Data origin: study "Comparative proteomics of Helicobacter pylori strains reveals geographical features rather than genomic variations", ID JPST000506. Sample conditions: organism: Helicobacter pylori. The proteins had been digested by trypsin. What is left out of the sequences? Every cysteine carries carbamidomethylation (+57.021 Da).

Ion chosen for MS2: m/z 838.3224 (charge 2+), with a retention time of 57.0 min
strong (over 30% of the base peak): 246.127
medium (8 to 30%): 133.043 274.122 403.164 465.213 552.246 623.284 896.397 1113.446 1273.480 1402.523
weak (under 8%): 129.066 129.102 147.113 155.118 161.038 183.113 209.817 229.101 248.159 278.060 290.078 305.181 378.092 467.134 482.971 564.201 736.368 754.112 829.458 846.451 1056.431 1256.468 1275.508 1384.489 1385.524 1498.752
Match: CIECGCCIASCGTK
Probability correct: 99%
Chemical formula: C62H106N20O24S5
Theoretical neutral mass: 1674.6292 Da
Mass error: +0.6 ppm
Share of listed intensity explained: 84%
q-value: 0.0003
Protein: Fumarate reductase iron-sulfur subunit (frdB, O06914)
Order not shown by the fragments: C1-I2
Annotated peaks: {"y1": 147.113, "y2": 248.159, "y3": 305.181, "y4": 465.213, "y5": 552.246, "y6": 623.284, "y7": 736.368, "y8": 896.397, "y9": 1056.431, "y10": 1113.446, "y11": 1273.480, "y12": 1402.523, "b2": 274.122, "b3": 403.164, "y1-18": 129.102, "a1": 133.043, "a2": 246.127, "EC internal": 290.078, "CGC internal": 378.092}